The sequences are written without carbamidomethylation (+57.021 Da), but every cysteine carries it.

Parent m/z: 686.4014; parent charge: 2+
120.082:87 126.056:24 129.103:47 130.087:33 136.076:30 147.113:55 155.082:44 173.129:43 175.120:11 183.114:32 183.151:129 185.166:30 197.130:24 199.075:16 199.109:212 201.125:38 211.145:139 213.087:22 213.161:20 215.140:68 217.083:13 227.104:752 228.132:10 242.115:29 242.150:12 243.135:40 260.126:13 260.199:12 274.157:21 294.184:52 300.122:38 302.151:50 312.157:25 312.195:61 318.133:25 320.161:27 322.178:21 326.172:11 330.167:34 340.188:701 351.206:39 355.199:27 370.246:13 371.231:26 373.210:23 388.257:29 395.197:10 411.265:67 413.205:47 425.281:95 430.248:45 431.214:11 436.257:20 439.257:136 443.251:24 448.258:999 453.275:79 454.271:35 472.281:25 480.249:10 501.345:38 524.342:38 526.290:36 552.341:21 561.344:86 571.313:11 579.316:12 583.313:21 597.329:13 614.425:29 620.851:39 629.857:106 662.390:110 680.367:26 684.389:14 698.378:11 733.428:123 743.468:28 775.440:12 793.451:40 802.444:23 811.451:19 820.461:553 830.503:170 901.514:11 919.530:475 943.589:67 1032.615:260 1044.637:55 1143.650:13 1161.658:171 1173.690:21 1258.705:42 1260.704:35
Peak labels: y1 +K (147.113); y2 +F (294.184); y3 +G (351.206); y4 +P (448.258); y5 +L (561.344); y6 +T (662.390); y7 +A (733.428); y8 +S (820.461); y9 +V (919.530); y10 +I (1032.615); y11 +E (1161.658); y12 +P (1258.705); y12^2 (629.857); b2 +IP (211.145); b3 +E (340.188); b4 +I (453.275); b5 +V (552.341); b8 +SAT (811.451); y1-18 (129.103); y1-17 (130.087); y4-18 (430.248); y8-18 (802.444); y9-18 (901.514); y11-18 (1143.650); y12-18^2 (620.851); b3-18 (322.178); b8-18 (793.451); a2 (183.151); a3 (312.195); a4 (425.281); int. PG (155.082); int. IV-28 (185.166); int. TL-18 (197.130); int. PE-28 (199.109); int. IV (213.161); int. TL (215.140); int. PE (227.104); int. SAT-18 (242.115); int. EI (243.135); int. SAT (260.126); int. PGF (302.151); int. IVSA (371.231); int. SATL (373.210); int. PEIV (439.257); int. PEIVS (526.290); int. PEIVSA (597.329); immonium F (120.082)
Possible sequences:
* IPEIVSATLPGFK (confident)
Modifications: none | Formula: C65H106N14O18 | Intensity explained: 82% | Precursor neutral mass: 1370.788 Da

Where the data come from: The specimen is from Arabidopsis thaliana. Protease for the digest: trypsin. Note that the instrument was Q Exactive.